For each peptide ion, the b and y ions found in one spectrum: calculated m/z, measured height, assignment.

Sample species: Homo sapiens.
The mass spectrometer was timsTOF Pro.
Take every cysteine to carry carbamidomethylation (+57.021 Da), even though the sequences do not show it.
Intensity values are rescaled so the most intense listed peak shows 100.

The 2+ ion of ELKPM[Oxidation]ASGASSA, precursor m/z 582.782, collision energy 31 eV
794.335 57 y9
830.408 23 b8
901.445 100 b9
922.430 26 y10
988.477 38 b10

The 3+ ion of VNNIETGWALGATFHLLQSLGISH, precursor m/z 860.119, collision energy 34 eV
328.162 70 b3
413.214 77 y4
441.246 56 b4
570.288 43 b5
613.330 30 y6
671.336 44 b6
676.870 52 y12^2
740.899 81 y14^2
741.389 100 y7
832.960 43 y16^2
854.473 54 y8
914.437 48 b8
954.510 60 y18^2
967.557 28 y9
985.474 45 b9
1005.034 70 y19^2
1069.555 66 y20^2
1104.616 23 y10
1126.097 57 y21^2
1183.119 52 y22^2

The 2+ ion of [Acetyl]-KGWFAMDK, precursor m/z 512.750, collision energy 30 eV
262.140 64 y2
393.180 99 y3
414.214 85 b3
464.217 53 y4
561.282 66 b4
763.360 63 b6
797.365 100 y6

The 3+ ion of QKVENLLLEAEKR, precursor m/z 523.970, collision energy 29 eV
303.214 25 y2
373.214 38 y6^2
429.756 38 y7^2
432.257 26 y3
485.272 18 b4
503.294 100 y4
599.315 14 b5
607.841 27 y10^2
632.336 40 y5
657.375 39 y11^2
698.396 8 b12^2
712.399 36 b6
721.422 34 y12^2
745.420 31 y6
858.504 28 y7
971.588 34 y8
1085.631 7 y9

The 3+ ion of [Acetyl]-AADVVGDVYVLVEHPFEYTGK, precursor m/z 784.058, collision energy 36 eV
305.182 35 y3
399.187 61 b4
468.245 100 y4
603.793 59 y10^2
660.335 57 y11^2
709.869 47 y12^2
791.401 54 y13^2
841.409 26 y7
926.959 51 y16^2
976.494 44 y17^2
978.468 56 y8
1026.028 32 y18^2
1107.510 94 y9
1206.579 21 y10
1319.663 20 y11